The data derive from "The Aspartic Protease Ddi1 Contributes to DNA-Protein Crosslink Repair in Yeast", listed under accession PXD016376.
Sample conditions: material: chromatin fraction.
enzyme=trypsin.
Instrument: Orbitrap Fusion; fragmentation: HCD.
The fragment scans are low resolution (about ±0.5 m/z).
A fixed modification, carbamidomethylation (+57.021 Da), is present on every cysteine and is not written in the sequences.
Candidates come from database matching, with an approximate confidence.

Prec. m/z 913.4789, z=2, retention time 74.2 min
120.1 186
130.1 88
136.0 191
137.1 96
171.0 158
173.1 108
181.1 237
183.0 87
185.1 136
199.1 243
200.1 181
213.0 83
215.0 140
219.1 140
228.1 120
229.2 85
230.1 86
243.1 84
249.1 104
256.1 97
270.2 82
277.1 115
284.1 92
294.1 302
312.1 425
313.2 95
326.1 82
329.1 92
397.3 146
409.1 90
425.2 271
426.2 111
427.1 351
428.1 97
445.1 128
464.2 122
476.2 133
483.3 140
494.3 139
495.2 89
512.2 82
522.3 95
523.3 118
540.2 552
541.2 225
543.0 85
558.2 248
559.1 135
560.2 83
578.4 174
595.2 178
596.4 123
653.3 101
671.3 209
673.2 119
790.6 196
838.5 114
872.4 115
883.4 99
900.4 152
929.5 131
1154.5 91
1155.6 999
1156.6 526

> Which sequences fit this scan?
1. DMPTLLPEGFELGGITK(+8) (prob. 99%)

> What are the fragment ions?
* 256.1 = y2+
* 483.3 = y5+
* 872.4 = y8+
* 929.5 = y9+
* 1155.6 = y11+
* 790.6 = y15++
* 445.1 = b4+
* 558.2 = b5+
* 671.3 = b6+
* 326.1 = b3-H2O+
* 427.1 = b4-H2O+
* 540.2 = b5-H2O+
* 653.3 = b6-H2O+
* 219.1 = a2+
* 578.4 = y6-H2O+ or y11++
* 120.1 = immonium F
* 428.1 = b4-H2O+ isotope
* 541.2 = b5-H2O+ isotope
* 1156.6 = y11+ isotope

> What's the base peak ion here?
The signal at m/z 1155.6 is annotated y11+: the last 11 residues (PEGFELGGITK), charge 1+.

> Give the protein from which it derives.
Porphobilinogen deaminase (HEM3, P28789), residues 88 to 104.

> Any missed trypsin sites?
No site was missed.